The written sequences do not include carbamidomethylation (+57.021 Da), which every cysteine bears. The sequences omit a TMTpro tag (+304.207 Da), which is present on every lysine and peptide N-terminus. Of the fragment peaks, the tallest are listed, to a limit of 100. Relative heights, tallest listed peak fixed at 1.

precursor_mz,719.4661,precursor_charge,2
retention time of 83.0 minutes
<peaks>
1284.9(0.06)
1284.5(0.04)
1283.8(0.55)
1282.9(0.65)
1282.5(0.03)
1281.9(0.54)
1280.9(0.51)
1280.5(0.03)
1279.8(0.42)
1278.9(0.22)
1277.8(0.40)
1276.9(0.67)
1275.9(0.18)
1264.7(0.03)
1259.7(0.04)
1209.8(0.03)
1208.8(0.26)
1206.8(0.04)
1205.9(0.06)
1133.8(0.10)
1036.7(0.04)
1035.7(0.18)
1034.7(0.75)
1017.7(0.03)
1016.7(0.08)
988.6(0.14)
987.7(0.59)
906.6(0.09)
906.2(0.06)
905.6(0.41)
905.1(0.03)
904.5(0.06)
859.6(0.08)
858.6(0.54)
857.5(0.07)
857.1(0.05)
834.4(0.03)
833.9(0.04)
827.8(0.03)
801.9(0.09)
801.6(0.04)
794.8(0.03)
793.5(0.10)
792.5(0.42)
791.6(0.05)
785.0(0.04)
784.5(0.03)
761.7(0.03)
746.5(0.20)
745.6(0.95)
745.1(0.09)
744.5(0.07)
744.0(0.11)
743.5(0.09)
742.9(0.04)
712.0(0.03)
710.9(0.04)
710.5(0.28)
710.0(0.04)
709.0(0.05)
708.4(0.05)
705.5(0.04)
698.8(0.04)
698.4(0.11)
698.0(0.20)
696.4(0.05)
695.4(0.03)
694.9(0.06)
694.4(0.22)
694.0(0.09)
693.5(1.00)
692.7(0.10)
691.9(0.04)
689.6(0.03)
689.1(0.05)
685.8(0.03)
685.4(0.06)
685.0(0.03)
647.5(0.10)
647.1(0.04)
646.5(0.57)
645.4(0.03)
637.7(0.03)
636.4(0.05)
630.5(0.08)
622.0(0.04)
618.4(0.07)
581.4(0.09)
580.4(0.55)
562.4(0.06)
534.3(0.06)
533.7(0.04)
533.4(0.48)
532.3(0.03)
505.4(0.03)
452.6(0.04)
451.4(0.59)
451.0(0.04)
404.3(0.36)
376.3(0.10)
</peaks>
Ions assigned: 451.4 y1+ | 580.4 y2+ | 693.5 y3+ | 792.5 y4+ | 905.6 y5+ | 1034.7 y6+ | 404.3 b1+ | 533.4 b2+ | 646.5 b3+ | 745.6 b4+ | 858.6 b5+ | 987.7 b6+ | 562.4 y2-H2O+ | 1016.7 y6-H2O+ | 376.3 a1+ | 505.4 a2+ | 618.4 a3+ | 710.5 parent-H2O++ | 452.6 y1+ M+1 | 581.4 y2+ M+1 | 746.5 b4+ M+1 | 793.5 y4+ M+1 | 859.6 b5+ M+1 | 988.6 b6+ M+1 | 1035.7 y6+ M+1
Best hit: VELVLEK, near certain, 99%
Modifications: only the fixed ones
Molecular formula: C54[13C]14H118N10[15N]4O18
Intensity explained: 52%
Cleavages seen: 6 of 6
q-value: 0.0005
Order not shown by the fragments: none

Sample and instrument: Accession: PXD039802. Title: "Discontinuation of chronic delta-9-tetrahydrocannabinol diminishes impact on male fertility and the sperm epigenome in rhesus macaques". This sample is of Macaca mulatta origin. Sample conditions: run type: fraction series; material: seminal fluid; mixed conditions: pre-THC, moderate THC, heavy THC and post-discontinuation samples plus pooled reference. The protein sample was treated with trypsin for digestion. The spectra were recorded on Orbitrap Fusion. Fragment m/z values are accurate only to about 0.5.